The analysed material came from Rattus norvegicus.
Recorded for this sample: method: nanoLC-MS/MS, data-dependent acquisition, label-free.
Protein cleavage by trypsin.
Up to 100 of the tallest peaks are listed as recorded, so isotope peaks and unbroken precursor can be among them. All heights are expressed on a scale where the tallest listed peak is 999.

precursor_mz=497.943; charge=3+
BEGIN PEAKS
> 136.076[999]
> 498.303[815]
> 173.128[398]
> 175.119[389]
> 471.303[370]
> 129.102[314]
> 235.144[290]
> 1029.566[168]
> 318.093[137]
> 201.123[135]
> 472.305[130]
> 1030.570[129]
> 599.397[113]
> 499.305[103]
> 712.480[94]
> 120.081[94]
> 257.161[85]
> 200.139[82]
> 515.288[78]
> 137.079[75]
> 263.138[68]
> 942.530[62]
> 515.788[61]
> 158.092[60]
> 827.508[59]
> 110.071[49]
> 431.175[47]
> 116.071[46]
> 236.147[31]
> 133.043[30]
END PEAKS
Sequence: VYSLSDDLKPAKR (99%)
Modified residues: none | Calculated mass: 1490.8093 Da | Intensity explained: 72% | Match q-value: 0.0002 | Measured neutral mass: 1490.807 Da
Annotated peaks: y1 at 175.119; y4 at 471.303; y5 at 599.397; y6 at 712.480; y7 at 827.508; y8 at 942.530; y9 at 1029.566; y9(2+) at 515.288; b2 at 263.138; y1-NH3 at 158.092; a2 at 235.144; int SL-CO at 173.128; int AK at 200.139; int SL at 201.123; int SDD at 318.093; int LSDD at 431.175; imm. Y at 136.076; imm. Y+i at 137.079; a2+i at 236.147; y4+i at 472.305; y9(2+)+i at 515.788; y9+i at 1030.570